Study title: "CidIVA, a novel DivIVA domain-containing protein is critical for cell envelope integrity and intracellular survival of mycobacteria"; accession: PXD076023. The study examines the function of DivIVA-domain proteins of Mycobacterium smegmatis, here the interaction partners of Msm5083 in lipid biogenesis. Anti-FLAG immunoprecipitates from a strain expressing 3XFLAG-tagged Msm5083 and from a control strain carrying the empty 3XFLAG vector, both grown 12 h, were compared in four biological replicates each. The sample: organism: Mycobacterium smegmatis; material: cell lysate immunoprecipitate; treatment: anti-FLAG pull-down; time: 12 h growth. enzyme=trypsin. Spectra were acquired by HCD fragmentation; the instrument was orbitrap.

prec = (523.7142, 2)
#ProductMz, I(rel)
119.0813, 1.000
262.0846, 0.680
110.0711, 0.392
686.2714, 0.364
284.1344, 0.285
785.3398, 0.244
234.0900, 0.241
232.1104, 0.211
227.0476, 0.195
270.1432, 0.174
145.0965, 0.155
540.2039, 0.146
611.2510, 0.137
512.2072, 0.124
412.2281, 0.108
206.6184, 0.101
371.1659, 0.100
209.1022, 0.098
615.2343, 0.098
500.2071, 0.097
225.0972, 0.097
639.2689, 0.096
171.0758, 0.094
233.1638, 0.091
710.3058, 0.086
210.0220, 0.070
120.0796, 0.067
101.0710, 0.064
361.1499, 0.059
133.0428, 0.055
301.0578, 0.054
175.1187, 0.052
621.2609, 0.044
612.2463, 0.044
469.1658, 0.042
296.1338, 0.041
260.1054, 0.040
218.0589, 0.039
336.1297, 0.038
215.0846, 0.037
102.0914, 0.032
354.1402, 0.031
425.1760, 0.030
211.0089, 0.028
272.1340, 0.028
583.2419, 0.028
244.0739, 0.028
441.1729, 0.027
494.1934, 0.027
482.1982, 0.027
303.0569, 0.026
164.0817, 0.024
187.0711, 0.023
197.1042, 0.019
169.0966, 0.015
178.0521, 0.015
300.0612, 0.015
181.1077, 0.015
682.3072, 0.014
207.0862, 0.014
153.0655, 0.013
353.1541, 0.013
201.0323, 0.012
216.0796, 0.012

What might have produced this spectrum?
TC(+57.02)VADESHAG (firm)

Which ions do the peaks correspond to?
immonium H 110.07
immonium C(cam) 133.04
a2 234.09
b2-H2O 244.07
b2 262.08
y3 284.13
int. SHA 296.13
int. ESH-H2O 336.13
y4-H2O 353.15
int. ESH 354.14
b3 361.15
y4 371.17
int. ESHA 425.18
int. DESH 469.17
y5-H2O 482.20
y5 500.21
y6 615.23
y7 686.27
y8 785.34

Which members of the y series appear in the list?
y3, y4, y5, y6, y7 and y8.

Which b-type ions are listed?
b2 and b3.

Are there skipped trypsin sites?
Zero.

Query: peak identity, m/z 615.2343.
The identity of the m/z 615.2343 peak is y6: the last 6 residues (DESHAG), charge 1+.